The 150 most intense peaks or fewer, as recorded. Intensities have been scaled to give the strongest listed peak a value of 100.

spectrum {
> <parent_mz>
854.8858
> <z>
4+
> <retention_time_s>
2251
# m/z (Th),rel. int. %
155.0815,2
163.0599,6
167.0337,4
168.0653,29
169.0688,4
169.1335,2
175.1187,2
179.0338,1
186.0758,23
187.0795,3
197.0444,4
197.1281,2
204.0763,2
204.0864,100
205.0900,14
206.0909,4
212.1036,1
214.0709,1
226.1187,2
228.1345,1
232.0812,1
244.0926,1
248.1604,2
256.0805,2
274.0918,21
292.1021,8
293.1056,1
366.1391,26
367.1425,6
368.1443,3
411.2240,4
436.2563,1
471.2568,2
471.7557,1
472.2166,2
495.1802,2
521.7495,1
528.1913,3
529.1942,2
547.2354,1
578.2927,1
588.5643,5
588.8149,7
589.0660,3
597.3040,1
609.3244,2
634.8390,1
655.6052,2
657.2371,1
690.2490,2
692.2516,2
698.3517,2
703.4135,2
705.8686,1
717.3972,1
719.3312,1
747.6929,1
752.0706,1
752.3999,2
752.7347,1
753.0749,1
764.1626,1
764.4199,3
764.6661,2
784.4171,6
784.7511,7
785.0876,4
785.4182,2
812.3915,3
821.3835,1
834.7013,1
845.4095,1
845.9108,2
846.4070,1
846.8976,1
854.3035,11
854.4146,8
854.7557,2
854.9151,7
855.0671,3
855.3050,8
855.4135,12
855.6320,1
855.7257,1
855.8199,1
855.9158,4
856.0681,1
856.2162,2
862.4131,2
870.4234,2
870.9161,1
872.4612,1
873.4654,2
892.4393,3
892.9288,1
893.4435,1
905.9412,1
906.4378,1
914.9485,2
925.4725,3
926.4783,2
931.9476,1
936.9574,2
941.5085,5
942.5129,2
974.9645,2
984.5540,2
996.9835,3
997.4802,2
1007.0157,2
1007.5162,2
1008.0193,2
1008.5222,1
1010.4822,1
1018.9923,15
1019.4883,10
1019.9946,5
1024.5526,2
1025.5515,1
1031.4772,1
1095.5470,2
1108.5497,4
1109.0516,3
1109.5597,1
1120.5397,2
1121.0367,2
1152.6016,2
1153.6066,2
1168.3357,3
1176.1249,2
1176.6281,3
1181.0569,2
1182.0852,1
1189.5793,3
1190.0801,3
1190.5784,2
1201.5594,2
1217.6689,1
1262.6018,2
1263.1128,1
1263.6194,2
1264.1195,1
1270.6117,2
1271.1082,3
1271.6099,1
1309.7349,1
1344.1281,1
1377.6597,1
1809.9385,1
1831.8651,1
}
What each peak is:
248.1604 → y2
411.2240 → y3
597.3040 → y4
698.3517 → y5
812.3915 → y6
925.4725 → y7
1024.5526 → y8
1152.6016 → y9
228.1345 → b2
168.0653 → ox HexNAc-2H2O
186.0758 → ox HexNAc-H2O
204.0864 → ox HexNAc
366.1391 → ox HexHexNAc
528.1913 → ox Hex2HexNAc
1007.0157 → Y1++
1108.5497 → Y2++
1189.5793 → Y3++
1270.6117 → Y4++
1809.9385 → Y0
169.0688 → ox HexNAc-2H2O isotope
187.0795 → ox HexNAc-H2O isotope
205.0900 → ox HexNAc isotope
206.0909 → ox HexNAc 2nd isotope
367.1425 → ox HexHexNAc isotope
368.1443 → ox HexHexNAc 2nd isotope
529.1942 → ox Hex2HexNAc isotope
926.4783 → y7 isotope
1007.5162 → Y1++ isotope
1008.0193 → Y1++ 2nd isotope
1008.5222 → Y1++ 3rd isotope
1025.5515 → y8 isotope
1109.0516 → Y2++ isotope
1109.5597 → Y2++ 2nd isotope
1153.6066 → y9 isotope
1190.0801 → Y3++ isotope
1190.5784 → Y3++ 2nd isotope
1271.1082 → Y4++ isotope
1271.6099 → Y4++ 2nd isotope
Candidate sequences:
1. LNDTTLQVLNTWYTK, glycosylated (about 1607 Da of glycan, composition uncertain)	0.90

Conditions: Digest: trypsin. The method of fragmentation was HCD.